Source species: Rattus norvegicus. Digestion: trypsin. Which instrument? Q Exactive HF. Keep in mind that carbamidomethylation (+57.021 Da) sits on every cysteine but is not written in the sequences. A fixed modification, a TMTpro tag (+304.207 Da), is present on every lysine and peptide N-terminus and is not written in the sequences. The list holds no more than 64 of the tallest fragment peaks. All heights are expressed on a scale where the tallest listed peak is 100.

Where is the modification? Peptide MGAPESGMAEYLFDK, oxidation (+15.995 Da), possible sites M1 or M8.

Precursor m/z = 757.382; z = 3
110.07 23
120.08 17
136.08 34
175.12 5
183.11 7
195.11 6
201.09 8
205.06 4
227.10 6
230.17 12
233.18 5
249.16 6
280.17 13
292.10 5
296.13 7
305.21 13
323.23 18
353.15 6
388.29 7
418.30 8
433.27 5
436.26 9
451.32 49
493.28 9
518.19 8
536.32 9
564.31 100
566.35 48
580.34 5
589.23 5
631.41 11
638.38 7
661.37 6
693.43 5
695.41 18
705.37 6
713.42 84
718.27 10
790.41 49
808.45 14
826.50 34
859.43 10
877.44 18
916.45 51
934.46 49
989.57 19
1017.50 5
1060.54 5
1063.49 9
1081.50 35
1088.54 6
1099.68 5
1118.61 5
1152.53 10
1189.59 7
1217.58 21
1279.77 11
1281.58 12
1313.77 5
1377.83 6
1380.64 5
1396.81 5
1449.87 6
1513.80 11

M8, not M1, is consistent with b3 at 564.31, b5 at 790.41 and b7 at 934.46. Localized to M8: MGAPESGM[+15.9949]AEYLFDK.

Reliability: 0.99
Identified fragments:
- y1, 451.32
- y2, 566.35
- y3, 713.42
- y4, 826.50
- y5, 989.57
- y6, 1118.61
- b1, 436.26
- b2, 493.28
- b3, 564.31
- b4, 661.37
- b5, 790.41
- b6, 877.44
- b7, 934.46
- b8, 1081.50
- b9, 1152.53
- b10, 1281.58
- y3-H2O, 695.41
- b6-H2O, 859.43
- b7-H2O, 916.45
- b8-CH4SO, 1017.50
- b8-H2O, 1063.49
- b9-CH4SO, 1088.54
- b10-CH4SO, 1217.58
- b11-CH4SO, 1380.64
- a3, 536.32
- int. AE, 201.09
- int. GM[+15.9949], 205.06
- int. PE, 227.10
- int. SGM[+15.9949], 292.10
- int. PESGM[+15.9949], 518.19
- int. PESGM[+15.9949]A, 589.23
- F immonium, 120.08
- Y immonium, 136.08
- tag ion, 305.21